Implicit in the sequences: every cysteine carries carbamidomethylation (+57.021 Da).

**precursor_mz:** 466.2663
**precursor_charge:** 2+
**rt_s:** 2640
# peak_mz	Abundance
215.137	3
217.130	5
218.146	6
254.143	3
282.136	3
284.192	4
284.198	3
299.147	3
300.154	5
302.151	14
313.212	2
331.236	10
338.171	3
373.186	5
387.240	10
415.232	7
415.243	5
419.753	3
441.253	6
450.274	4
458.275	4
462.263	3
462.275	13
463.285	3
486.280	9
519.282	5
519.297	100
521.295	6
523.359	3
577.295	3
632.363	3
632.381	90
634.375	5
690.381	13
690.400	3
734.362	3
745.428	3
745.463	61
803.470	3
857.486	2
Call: GELLGMIAK (99%)
PTMs: none | Molecular formula: C41H74N10O12S | Calculated monoisotopic mass: 930.5208 Da | Explained intensity: 66% | Bond coverage: 6 of 8 | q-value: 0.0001 | From protein: Elongation factor 2 (NEF87_001175, A0ABY6HN09) | Precursor neutral mass: 930.518 Da
Assigned peaks: [(218.146, "y2"), (284.198, "int(LLG)"), (300.154, "b3"), (331.236, "y3"), (462.275, "y4"), (519.297, "y5"), (632.381, "y6"), (745.463, "y7"), (857.486, "y8-NH3")]

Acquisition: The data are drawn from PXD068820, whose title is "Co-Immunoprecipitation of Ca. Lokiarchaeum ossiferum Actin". Sampled organism(s): Candidatus Lokiarchaeum ossiferum. Sample conditions: material: formaldehyde-crosslinked cell lysate; treatment: anti-Lokiactin antibody pull-down; extract: immunoprecipitation, on-bead digest. Proteins were proteolysed with trypsin. Spectrometer: timsTOF HT.